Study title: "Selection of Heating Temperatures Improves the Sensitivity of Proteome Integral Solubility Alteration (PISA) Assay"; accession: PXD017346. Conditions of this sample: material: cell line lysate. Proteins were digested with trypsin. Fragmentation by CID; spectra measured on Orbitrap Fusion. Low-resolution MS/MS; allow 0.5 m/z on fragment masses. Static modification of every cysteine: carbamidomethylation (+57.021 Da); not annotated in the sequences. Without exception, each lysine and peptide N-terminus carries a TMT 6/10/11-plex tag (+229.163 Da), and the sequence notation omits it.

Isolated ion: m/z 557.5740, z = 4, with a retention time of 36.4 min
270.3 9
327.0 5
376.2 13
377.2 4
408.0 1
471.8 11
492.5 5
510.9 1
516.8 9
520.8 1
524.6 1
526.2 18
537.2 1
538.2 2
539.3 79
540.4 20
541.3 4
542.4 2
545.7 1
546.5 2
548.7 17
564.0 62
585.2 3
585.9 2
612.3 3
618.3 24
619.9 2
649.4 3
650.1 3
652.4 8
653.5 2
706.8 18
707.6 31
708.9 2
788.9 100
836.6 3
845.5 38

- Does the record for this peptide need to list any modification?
  No, nothing to report.

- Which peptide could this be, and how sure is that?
  1) KGPLEWQDYIYK 0.99

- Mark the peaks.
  {"y2(2+)": 270.3, "y3(2+)": 327.0, "y1": 376.2, "y1+i": 377.2, "b5(2+)": 492.5, "y2": 539.3, "y2+i": 540.4, "b6(2+)": 585.2, "b7(2+)": 649.4, "y3": 652.4, "y3+i": 653.5, "b8(2+)": 706.8, "b9(2+)": 788.9}

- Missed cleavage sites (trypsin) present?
  Yes, 1; the enzyme did not cut after K1.

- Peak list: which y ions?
  y1, y2 and y3.